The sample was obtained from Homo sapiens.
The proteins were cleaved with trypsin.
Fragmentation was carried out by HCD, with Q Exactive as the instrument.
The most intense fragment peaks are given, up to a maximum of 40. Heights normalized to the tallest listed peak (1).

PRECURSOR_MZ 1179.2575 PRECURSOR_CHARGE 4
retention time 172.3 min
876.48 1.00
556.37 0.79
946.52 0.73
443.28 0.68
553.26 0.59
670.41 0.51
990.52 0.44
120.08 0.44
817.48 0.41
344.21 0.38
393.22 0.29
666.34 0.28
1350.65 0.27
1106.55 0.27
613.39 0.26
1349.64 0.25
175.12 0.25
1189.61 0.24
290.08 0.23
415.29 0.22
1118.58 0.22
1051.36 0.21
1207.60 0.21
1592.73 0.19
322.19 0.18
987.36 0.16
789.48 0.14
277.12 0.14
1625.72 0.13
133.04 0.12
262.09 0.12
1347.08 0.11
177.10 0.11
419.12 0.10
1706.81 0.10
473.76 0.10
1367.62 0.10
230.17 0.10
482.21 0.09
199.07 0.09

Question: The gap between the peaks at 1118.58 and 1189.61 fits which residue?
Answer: Observed difference: 71.03. Matching residue: alanine (A). Residue mass: 71.04.

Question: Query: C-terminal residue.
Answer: R = arginine.

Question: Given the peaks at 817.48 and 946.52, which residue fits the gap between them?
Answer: Difference 129.04, in line with glutamate (E) (residue mass 129.04).

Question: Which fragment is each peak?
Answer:
- y1, 175.12
- y2, 322.19
- y3, 393.22
- y4, 553.26
- y5, 666.34
- y7, 876.48
- y8, 990.52
- y9, 1118.58
- y10, 1189.61
- y11, 1349.64
- y13, 1592.73
- b1, 344.21
- b2, 443.28
- b3, 556.37
- b4, 613.39
- b5, 670.41
- b6, 817.48
- b7, 946.52
- b8, 1106.55
- b9, 1207.60
- b10, 1367.62
- b12, 1625.72
- a2, 415.29
- a6, 789.48
- int(C[Carbamidomethyl]T), 262.09
- int(FE), 277.12
- int(EC[Carbamidomethyl]), 290.08
- int(C[Carbamidomethyl]EE), 419.12
- immonium F, 120.08
- immonium C(cam), 133.04
- whole tag, 230.17
- y11 iso1, 1350.65

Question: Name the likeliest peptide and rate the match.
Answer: [TMT6plex]-NVIGGFEC[Carbamidomethyl]TC[Carbamidomethyl]EEGFEPGPM[Oxidation]M[Oxidation]TC[Carbamidomethyl]EDINEC[Carbamidomethyl]AQNPLLC[Carbamidomethyl]AFR
Assignment confidence: very strong, 98%